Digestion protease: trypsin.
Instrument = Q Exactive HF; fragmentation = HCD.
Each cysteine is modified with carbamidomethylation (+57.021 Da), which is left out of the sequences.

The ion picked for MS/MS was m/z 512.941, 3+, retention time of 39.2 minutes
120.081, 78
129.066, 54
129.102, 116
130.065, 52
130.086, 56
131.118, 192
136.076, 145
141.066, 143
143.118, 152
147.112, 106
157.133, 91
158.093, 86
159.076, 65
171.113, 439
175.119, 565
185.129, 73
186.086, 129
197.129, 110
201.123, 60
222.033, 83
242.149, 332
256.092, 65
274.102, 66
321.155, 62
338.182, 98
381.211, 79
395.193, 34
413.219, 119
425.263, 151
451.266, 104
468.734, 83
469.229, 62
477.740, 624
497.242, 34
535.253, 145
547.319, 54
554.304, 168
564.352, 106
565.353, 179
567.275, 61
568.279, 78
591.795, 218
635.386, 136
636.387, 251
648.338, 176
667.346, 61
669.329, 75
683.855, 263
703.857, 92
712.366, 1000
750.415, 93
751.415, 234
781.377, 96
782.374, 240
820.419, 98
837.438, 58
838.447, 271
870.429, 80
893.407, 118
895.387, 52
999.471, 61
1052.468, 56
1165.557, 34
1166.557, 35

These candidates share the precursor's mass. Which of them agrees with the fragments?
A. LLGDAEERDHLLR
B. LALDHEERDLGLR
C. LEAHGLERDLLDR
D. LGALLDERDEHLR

Pick D, LGALLDERDEHLR.

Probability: 99%
Interpreted peaks: 712.37 is y12 2+, 477.74 is y7 2+, 175.12 is y1, 171.11 is b2, 242.15 is b3, 683.86 is y11 2+, 591.80 is y9 2+, 648.34 is y10 2+, 554.30 is y4, 143.12 is a2, 425.26 is y3, 535.25 is y8 2+, 413.22 is y6 2+, 703.86 is y12-NH3 2+, 157.13 is AL-CO internal, 158.09 is y1-NH3, 468.73 is y7-H2O 2+, 669.33 is y5, 185.13 is AL internal, 469.23 is y7-NH3 2+, 1052.47 is y8-NH3, 129.07 is GA internal, 1166.56 is y9-NH3 isotope, 1165.56 is y9-NH3
Probable co-eluting peptide: GGASDALLYR, charge 2, m/z 511.77; its peaks: 186.09 is b3, 338.18 is y2, 451.27 is y3, 564.35 is y4, 635.39 is y5, 750.42 is y6